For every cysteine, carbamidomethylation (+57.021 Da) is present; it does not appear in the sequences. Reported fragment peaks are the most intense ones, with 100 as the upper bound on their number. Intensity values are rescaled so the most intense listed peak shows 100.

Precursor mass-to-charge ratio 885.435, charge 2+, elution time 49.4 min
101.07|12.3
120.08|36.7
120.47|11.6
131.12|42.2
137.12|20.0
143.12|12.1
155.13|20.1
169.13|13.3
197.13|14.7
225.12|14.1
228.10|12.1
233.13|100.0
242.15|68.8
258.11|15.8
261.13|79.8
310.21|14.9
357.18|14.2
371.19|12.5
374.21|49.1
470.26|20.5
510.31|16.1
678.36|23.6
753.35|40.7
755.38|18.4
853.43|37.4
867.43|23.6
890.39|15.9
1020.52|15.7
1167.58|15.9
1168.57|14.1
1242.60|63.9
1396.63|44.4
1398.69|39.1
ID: M(ox)LLNDFLNDQNR(+10)DK(+8)
Confidence: 0.75
Other contenders: anything else (confidence 0.25)
Neutral mass: 1768.855 Da
Annotation:
ion	m/z
y1 +K(+8)	155.13
y5	678.36
y8 +LND	1020.52
y9 +F	1167.58
y11 +ND	1396.63
y12²⁺ +L	755.38
b2 +M(ox)L	261.13
b3 +L	374.21
y1-H2O	137.12
b2-CH4SO	197.13
b3-CH4SO	310.21
a2	233.13
parent-CH4SO²⁺	853.43
imm(Q)	101.07
imm(F)	120.08

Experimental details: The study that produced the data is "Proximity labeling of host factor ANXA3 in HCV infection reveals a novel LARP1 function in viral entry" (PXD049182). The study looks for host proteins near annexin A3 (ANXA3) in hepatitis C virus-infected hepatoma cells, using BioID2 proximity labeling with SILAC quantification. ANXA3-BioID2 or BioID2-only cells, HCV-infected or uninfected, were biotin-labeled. Protease for the digest: trypsin. The fragmentation method was HCD, and the measurements were made on Q Exactive.